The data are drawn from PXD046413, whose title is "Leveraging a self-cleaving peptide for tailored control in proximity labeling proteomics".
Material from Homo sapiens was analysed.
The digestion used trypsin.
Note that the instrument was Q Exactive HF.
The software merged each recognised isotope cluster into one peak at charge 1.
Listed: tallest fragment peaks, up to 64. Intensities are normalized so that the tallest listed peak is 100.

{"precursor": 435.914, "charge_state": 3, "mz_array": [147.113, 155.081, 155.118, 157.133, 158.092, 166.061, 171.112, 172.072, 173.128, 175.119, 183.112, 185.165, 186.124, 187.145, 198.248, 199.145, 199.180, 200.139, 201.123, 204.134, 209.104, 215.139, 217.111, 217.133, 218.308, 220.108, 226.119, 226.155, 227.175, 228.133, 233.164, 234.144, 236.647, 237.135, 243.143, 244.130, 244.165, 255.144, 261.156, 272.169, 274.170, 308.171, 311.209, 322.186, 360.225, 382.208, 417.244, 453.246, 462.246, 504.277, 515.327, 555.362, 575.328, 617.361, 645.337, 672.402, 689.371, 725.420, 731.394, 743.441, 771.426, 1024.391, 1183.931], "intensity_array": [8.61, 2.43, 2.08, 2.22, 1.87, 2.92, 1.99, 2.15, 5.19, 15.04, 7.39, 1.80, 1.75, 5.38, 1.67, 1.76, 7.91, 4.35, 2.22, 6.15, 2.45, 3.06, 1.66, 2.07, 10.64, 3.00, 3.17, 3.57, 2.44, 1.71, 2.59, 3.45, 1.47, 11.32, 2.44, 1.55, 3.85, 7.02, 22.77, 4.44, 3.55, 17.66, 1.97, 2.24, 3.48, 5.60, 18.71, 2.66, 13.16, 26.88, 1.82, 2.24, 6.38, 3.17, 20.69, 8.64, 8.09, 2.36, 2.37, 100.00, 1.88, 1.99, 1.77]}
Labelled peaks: 504.277 y_6+; 261.156 y_3+; 417.244 y_5+; 308.171 b_3+; 462.246 b_5+; 237.135 b_2+; 147.113 y_1+; 689.371 b_7+; 575.328 b_6+; 204.134 y_2+; 382.208 int. PGLN; 360.225 y_4+; 226.119 int. APG; 617.361 y_7+; 243.143 y_3-H2O+; 186.124 y_2-H2O+; 244.130 y_3-NH3+
Possible sequences:
* VHAPGLNLSGVGGK: 0.99
Matched intensity: 37%
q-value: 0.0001